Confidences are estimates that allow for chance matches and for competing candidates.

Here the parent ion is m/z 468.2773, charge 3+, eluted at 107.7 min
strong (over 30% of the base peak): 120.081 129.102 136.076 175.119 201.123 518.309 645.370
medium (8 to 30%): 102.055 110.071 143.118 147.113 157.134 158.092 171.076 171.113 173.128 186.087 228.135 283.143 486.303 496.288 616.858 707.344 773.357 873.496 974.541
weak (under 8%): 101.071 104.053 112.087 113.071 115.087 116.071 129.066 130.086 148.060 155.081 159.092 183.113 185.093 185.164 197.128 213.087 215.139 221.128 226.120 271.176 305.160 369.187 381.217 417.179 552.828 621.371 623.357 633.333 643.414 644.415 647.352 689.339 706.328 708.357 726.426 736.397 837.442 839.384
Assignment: IGGALTFTRPLTR, 99%
PTMs: none | Calculated monoisotopic mass: 1401.8092 Da | Explained intensity: 41% | Backbone bonds with an ion: 7 of 12
Assigned peaks:
112.087	imm(R-17)
120.081	imm(F)
143.118	a_2
158.092	y_1-17
171.113	b_2
175.119	y_1
186.087	internal GGA
228.135	b_3
486.303	y_4
496.288	y_8^2
552.828	y_9^2
616.858	y_11^2
645.370	y_12^2
726.426	y_6-17
873.496	y_7-17
974.541	y_8-17

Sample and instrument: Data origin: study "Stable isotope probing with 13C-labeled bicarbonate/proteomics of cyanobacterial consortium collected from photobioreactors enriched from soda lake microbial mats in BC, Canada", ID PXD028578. Experimental condition: organism: cyanobacterial consortium (Candidatus Phormidium alkaliphilum with heterotrophic bacteria); material: cell pellet; treatment: 13C-bicarbonate (2% 13C); setting: stirred photobioreactor, 16:8 h light:dark. Proteins were subjected to digestion with trypsin. Precursors were fragmented using HCD; instrument: Q Exactive.